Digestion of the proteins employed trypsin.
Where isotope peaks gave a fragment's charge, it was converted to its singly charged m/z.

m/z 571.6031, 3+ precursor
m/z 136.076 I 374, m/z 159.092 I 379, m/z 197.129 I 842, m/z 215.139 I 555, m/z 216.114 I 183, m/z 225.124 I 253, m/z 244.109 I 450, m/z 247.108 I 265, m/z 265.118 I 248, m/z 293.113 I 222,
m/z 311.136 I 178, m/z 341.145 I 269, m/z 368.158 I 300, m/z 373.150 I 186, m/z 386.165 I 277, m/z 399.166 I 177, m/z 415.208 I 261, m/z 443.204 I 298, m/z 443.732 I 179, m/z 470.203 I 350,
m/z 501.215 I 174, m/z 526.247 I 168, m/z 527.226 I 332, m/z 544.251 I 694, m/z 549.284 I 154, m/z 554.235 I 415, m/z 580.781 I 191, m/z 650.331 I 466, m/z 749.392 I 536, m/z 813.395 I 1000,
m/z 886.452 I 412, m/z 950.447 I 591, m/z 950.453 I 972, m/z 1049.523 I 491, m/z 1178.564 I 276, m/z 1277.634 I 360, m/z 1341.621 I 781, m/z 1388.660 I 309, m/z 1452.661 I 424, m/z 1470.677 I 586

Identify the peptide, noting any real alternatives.
#1 ELEYEVHYTNM[Oxidation]IR 0.99

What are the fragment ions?
136.076 = imm. Y, 215.139 = a2+, 225.124 = b2-H2O+, 247.108 = int. YT-H2O, 265.118 = int. YT, 293.113 = int. EY, 549.284 = y4+, 580.781 = y9-H2O++, 650.331 = y5+, 749.392 = y6-CH4SO+, 813.395 = y6+, 886.452 = y7-CH4SO+, 950.453 = y7+, 1049.523 = y8+, 1178.564 = y9+, 1277.634 = y10-CH4SO+, 1341.621 = y10+, 1452.661 = y11-H2O+, 1470.677 = y11+

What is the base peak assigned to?
The peak at m/z 813.395 is the ion y6+, which here means the last 6 residues (YTNMIR), charge 1+.

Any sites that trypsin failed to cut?
The peptide contains none.